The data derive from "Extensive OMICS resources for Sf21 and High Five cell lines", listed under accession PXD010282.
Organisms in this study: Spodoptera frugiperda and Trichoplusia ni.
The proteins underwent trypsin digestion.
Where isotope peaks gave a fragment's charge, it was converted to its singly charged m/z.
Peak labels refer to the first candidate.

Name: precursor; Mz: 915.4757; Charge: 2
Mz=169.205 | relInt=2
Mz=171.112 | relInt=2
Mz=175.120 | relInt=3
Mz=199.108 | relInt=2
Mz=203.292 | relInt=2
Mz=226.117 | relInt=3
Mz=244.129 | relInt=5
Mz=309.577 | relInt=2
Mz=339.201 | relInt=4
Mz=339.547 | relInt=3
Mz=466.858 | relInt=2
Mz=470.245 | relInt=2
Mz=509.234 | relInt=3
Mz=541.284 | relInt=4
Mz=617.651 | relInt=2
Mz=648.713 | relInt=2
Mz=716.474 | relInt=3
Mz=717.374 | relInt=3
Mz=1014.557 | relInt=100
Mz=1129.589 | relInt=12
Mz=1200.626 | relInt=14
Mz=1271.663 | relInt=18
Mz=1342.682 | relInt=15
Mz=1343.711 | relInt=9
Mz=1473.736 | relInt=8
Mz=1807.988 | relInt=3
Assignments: 175.120 [y1] | 1014.557 [y9] | 1129.589 [y10] | 1200.626 [y11] | 1271.663 [y12] | 1342.682 [y13] | 1473.736 [y14] | 244.129 [b3] | 226.117 [b3-H2O] | 339.201 [b4-H2O] | 470.245 [b5-H2O] | 541.284 [b6-H2O]
Proposed peptide: AATLMAAADPSLATLQER (strong, 90%)
Elemental formula: C77H132N22O27S
Calculated mass: 1828.9353 Da
Mass error: +0.8 ppm
Source protein: Lysosomal-associated transmembrane protein 4A isoform X1 (LOC113498588, A0A7E5W2F7)
Organism: Trichoplusia ni
Stretches of unproven order: A1-T3, P10-E17